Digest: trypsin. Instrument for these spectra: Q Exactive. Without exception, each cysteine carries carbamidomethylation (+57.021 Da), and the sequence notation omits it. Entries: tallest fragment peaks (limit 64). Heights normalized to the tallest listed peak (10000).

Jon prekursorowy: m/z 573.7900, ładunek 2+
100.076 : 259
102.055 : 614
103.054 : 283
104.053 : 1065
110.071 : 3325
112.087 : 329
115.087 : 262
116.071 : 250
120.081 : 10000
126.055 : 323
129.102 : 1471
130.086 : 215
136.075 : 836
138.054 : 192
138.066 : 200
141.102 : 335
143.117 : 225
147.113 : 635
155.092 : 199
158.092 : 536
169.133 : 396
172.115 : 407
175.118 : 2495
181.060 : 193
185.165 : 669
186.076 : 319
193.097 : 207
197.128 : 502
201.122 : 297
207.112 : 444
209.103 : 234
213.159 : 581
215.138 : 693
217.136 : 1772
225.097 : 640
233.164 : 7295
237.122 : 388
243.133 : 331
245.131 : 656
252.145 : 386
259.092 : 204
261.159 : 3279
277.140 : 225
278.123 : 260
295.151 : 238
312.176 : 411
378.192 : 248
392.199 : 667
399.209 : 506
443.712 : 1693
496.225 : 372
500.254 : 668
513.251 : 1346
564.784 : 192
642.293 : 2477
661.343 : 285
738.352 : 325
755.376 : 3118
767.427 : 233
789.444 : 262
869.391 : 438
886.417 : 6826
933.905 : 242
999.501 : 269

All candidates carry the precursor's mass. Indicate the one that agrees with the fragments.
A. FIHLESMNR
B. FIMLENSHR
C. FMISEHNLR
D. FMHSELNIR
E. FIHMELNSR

B - FIMLENSHR. Series b and y, matched ions: 6 for A, 13 for B, 6 for C, 3 for D and 6 for E.

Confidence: 0.99
Annotation:
120.081 → Imm-F
233.164 → a2
886.417 → y7
110.071 → Imm-H
261.159 → b2
755.376 → y6
175.118 → y1
642.293 → y5
217.136 → int IM-CO
443.712 → y7²⁺
513.251 → y4
104.053 → Imm-M
215.138 → int LE-CO
500.254 → y8²⁺
392.199 → b3
245.131 → int IM
225.097 → int SH
102.055 → Imm-E
158.092 → y1-NH3
399.209 → y3
869.391 → y7-NH3
312.176 → y2
496.225 → y4-NH3
243.133 → int LE
112.087 → Imm-R-NH3
738.352 → y6-NH3
999.501 → y8
378.192 → y6²⁺
295.151 → y2-NH3
564.784 → precursor-H2O²⁺